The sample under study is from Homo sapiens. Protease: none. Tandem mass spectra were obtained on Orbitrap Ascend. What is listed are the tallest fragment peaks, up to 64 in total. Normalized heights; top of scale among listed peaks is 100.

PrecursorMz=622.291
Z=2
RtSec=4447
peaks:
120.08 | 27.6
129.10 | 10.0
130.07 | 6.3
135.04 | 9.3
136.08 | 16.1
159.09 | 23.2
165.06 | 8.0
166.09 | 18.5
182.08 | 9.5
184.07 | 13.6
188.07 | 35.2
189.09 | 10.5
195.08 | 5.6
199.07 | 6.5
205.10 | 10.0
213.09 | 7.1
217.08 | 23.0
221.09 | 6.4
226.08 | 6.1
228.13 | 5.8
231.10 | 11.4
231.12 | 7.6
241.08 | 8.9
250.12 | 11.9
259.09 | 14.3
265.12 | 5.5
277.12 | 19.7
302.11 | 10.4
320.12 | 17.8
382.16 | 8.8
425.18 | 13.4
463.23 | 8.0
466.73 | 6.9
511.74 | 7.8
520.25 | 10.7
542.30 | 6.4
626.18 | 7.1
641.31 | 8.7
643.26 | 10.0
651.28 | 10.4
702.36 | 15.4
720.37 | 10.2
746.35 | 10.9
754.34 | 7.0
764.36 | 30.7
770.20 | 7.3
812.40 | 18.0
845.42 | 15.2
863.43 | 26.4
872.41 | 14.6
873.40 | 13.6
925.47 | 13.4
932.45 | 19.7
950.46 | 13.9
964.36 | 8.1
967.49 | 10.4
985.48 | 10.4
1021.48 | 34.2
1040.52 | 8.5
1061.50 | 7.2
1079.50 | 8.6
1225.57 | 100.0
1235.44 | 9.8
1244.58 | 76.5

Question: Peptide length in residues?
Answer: 9 residues long.

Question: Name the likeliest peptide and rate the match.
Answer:
#1 EEITKHWDW, secure

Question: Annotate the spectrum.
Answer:
205.10 y1+
320.12 y2+
643.26 y4+
872.41 y6+
985.48 y7+
259.09 b2+
520.25 b8++
302.11 y2-H2O+
754.34 y5-NH3+
241.08 b2-H2O+
720.37 b6-H2O+
1021.48 b8-H2O+
231.10 a2+
159.09 W immonium

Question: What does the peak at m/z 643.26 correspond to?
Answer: Assignment for m/z 643.26: y4+, i.e. the last 4 residues (HWDW), charge 1+.